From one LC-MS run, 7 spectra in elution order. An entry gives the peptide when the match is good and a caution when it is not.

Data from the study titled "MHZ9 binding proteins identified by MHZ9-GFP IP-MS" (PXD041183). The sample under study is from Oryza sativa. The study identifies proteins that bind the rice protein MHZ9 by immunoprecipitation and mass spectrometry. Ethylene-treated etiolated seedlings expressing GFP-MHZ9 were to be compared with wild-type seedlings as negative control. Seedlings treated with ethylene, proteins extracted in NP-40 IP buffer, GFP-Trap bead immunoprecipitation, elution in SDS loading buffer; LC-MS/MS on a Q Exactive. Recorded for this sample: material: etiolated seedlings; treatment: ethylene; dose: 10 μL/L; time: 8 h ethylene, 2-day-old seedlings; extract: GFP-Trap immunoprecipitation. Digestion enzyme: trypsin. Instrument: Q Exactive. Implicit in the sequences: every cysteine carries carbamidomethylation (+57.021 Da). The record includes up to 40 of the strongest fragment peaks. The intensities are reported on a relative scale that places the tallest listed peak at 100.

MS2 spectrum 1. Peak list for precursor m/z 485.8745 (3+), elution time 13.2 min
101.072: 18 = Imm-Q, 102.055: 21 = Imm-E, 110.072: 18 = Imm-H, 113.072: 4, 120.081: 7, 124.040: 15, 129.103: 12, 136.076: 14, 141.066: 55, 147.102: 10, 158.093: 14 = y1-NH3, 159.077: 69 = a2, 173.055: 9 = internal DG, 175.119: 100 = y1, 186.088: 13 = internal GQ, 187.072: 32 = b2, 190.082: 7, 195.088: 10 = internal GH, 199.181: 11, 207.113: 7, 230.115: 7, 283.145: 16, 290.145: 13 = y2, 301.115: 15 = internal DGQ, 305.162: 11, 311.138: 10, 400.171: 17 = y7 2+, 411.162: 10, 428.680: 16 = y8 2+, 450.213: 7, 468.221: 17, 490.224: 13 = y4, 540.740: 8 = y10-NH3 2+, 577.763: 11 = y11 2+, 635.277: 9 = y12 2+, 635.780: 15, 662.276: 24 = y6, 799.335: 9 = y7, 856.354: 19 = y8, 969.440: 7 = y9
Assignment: GEDGQLGHGDAEDR
Confidence: 99%
Formula: C56H86N20O26
Theoretical neutral mass: 1454.6022 Da
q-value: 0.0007
Precursor neutral mass: 1454.602 Da

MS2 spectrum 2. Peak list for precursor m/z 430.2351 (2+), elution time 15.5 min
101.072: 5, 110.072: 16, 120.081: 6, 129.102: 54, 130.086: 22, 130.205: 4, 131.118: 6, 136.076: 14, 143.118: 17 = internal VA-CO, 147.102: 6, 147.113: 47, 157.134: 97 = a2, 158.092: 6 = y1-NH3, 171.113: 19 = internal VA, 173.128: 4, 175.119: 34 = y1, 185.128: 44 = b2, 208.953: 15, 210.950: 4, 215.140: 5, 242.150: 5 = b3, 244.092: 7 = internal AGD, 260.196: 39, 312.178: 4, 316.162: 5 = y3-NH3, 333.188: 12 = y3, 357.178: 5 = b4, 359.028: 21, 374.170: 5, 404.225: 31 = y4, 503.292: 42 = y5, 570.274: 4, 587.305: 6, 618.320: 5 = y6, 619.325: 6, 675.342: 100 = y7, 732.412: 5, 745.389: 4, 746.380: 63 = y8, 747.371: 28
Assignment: LAGDVAGTR
Confidence: 99%
Formula: C35H62N12O13
Theoretical neutral mass: 858.4559 Da
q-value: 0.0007
Precursor neutral mass: 858.456 Da

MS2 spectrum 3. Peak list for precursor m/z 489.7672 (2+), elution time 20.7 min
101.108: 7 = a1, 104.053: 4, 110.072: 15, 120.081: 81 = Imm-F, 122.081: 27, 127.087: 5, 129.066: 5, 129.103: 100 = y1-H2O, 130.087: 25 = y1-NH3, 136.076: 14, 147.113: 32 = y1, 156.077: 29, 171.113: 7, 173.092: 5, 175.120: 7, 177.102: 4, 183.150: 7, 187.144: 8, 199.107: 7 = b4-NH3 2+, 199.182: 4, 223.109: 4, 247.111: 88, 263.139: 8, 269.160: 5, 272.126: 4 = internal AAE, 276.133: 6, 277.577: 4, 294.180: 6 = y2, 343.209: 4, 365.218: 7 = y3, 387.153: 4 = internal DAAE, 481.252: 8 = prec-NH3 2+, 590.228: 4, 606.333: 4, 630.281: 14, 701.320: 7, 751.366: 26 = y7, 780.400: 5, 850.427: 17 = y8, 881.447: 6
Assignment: KVDAAEAFK
Confidence: 99%
Formula: C44H71N11O14
Theoretical neutral mass: 977.5182 Da
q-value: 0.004
Precursor neutral mass: 977.520 Da

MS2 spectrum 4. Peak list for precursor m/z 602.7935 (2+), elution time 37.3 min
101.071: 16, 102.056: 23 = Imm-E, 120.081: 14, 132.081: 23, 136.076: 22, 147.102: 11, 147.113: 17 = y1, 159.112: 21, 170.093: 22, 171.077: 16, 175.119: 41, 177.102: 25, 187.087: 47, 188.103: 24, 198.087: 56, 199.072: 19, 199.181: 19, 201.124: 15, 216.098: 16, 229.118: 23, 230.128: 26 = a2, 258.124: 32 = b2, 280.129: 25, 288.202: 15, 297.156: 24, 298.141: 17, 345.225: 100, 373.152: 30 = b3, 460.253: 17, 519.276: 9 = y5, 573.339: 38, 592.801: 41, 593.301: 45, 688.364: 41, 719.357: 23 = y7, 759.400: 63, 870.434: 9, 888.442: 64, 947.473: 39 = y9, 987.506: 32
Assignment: AWDLAESDAVK
Confidence: 95%
Formula: C53H81N13O19
Theoretical neutral mass: 1203.5772 Da
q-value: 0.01
Precursor neutral mass: 1203.572 Da

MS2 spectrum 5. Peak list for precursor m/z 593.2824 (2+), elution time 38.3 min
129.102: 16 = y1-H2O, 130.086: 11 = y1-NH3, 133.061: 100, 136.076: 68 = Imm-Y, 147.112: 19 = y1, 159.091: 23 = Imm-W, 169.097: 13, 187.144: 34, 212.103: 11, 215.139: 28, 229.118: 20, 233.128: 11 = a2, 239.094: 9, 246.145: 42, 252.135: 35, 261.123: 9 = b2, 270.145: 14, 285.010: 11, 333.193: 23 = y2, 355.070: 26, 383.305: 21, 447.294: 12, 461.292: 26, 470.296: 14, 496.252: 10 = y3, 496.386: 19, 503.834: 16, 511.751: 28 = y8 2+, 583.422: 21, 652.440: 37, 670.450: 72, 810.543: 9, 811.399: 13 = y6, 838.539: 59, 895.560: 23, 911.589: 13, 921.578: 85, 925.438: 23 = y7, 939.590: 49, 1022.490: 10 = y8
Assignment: YPNSDLYWK
Confidence: 99%
Formula: C57H76N12O16
Theoretical neutral mass: 1184.5502 Da
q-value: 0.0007
Precursor neutral mass: 1184.550 Da

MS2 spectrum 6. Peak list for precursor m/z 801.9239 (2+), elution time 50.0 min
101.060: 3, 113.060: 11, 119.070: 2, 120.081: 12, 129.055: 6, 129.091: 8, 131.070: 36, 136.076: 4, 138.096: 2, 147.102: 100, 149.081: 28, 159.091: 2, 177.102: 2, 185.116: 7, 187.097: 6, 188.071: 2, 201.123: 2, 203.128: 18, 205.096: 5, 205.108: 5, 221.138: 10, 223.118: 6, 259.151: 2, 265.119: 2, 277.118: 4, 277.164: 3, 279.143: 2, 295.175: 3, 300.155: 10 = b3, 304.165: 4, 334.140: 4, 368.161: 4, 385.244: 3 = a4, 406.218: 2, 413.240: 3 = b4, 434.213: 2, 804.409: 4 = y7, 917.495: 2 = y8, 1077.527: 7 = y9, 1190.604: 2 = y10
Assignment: LADLLCLSLQEAEK
Confidence: 90%
Formula: C69H119N17O24S
Theoretical neutral mass: 1601.8335 Da
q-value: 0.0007
Precursor neutral mass: 1601.833 Da

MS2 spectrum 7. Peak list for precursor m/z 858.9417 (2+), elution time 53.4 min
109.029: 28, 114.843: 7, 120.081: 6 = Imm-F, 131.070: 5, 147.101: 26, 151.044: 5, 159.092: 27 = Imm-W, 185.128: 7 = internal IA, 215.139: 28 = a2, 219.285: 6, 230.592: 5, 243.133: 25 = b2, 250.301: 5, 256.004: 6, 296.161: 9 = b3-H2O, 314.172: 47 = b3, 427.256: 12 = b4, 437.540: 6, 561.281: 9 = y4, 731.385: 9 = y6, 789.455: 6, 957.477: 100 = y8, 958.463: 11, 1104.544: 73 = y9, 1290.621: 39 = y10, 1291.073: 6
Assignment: EIALWFPEGLAEWR
Confidence: 70%
Other possibilities: EIALWFPEGIAEWR, 25%
Precursor neutral mass: 1715.869 Da